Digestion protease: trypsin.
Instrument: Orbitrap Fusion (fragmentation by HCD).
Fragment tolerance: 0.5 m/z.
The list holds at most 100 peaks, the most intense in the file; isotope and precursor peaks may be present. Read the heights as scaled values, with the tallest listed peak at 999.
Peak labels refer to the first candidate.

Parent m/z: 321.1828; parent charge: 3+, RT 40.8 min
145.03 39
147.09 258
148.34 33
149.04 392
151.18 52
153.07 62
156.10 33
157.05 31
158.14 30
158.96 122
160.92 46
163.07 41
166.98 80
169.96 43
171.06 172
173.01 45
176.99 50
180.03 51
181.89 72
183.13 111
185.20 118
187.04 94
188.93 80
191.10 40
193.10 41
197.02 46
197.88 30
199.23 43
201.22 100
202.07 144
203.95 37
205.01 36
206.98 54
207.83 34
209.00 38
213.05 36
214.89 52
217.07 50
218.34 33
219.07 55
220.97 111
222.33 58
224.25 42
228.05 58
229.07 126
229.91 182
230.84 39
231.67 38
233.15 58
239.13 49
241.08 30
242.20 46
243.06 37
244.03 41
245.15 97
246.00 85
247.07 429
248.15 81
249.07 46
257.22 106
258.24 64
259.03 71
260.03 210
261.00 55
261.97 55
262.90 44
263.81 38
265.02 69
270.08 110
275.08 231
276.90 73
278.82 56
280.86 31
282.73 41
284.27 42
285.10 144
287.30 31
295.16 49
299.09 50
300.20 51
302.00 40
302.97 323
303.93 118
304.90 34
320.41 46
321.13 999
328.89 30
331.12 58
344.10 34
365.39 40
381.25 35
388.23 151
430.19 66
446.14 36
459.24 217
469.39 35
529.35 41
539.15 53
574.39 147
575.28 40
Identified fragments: 147.09 -> y1 | 173.01 -> b2 | 229.91 -> b5^2 | 260.03 -> b3 | 275.08 -> y2 | 344.10 -> b7^2 | 388.23 -> y3 or b4 | 459.24 -> b5 | 574.39 -> y5 | 575.28 -> y5 13C
Possible peptides:
* TASQADIKK (80%)
* DTNDKIKK (5%)
Another sequence also explains some of the peaks.